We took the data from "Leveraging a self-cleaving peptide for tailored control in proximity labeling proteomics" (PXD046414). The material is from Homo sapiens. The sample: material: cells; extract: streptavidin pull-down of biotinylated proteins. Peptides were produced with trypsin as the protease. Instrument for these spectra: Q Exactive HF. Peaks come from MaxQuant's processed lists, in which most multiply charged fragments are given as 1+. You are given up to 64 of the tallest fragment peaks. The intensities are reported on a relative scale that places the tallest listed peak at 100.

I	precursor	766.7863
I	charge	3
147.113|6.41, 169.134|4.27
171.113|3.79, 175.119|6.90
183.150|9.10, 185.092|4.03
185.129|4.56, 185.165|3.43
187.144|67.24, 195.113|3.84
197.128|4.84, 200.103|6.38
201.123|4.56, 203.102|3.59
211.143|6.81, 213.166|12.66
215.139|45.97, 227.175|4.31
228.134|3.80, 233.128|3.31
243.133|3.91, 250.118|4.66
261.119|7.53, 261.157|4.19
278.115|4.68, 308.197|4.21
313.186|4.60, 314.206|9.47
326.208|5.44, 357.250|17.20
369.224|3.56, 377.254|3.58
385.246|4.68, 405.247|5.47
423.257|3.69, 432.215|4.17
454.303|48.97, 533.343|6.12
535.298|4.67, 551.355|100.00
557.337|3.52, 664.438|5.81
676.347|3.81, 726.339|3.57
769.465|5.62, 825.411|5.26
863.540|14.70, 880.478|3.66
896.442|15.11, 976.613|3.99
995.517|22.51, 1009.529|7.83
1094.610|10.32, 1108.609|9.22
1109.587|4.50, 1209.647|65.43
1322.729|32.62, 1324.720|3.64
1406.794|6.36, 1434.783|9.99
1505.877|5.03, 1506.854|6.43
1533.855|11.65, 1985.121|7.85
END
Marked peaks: y1 (147.113), int. VA (171.113), int. PL-CO (183.150), int. IA (185.129), a2 (187.144), int. PP (195.113), b2-H2O (197.128), int. AQ (200.103), int. PL (211.143), b2 (215.139), int. II (227.175), int. LPP (308.197), int. IAQ (313.186), b3 (314.206), y3 (357.250), b4 (385.246), int. LPPP (405.247), y4 (454.303), y5 (551.355), y6 (664.438), b7 (769.465), y8 (863.540), y9 (976.613), b10 (1094.610), b11 (1209.647), b12 (1322.729), b14 (1506.854), y18 (1985.121)
Best match: TLVAVERPLDDIIAQLPPPIK [very strong]
Formula: C106H180N26O30 | Theoretical neutral mass: 2297.3359 Da | Matched intensity: 70% | Observed mass: 2297.337 Da